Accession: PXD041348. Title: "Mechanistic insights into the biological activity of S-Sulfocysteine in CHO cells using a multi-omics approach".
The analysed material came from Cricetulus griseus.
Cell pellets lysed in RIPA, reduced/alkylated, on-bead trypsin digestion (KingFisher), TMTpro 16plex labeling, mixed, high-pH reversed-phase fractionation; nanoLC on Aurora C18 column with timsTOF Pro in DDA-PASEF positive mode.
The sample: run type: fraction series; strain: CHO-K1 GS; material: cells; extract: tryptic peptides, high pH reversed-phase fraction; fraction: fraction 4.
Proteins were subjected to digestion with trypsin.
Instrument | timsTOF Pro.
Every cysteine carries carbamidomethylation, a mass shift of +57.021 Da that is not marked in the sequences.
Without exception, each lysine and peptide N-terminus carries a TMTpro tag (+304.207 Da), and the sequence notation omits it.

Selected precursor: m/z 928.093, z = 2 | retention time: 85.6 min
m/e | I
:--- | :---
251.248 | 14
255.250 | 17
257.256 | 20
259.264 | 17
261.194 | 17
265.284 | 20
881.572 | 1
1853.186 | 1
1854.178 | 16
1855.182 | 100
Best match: SGKPAELLK
Assignment confidence: 0.60
Could also be: anything else 0.40
Peak annotations: {"b3+": 881.572, "precursor+": 1855.182}